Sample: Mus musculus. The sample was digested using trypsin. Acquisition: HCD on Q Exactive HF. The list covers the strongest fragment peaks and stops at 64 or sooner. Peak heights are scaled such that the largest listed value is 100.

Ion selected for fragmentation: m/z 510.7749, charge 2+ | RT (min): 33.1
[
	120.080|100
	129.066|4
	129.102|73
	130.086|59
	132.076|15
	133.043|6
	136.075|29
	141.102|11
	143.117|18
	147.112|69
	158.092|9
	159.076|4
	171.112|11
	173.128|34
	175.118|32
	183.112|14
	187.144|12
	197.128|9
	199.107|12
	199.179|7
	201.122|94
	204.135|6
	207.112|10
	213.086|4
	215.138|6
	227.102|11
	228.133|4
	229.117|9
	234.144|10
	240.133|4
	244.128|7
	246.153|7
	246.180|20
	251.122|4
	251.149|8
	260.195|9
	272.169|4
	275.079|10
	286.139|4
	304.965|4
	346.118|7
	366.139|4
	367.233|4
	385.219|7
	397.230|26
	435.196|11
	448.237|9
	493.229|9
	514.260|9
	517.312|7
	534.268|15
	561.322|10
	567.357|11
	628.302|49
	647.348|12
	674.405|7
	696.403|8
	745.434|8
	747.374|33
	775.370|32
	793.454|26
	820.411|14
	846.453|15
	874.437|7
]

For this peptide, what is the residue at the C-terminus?
Lysine, symbol K.

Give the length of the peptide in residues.
The peptide is 8 residues long.

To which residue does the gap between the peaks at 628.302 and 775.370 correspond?
The distance between the peaks is 147.068, which fits the residue mass of phenylalanine (F), 147.068.

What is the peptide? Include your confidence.
RDLENFVK, 0.98

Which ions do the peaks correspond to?
120.080 is immonium F | 129.102 is y1-H2O+ | 147.112 is y1+ | 130.086 is y1-NH3+ | 628.302 is b5+ | 747.374 is a6+ | 775.370 is b6+ | 246.180 is y2+ | 514.260 is b4+ | 874.437 is b7+ | 385.219 is b3+

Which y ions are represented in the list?
y1 and y2.

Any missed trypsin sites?
Number missed: 1, directly after R1.

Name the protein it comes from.
Utrophin (Utrn, E9Q6R7), residues 2448 to 2455.

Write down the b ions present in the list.
b3, b4, b5, b6 and b7.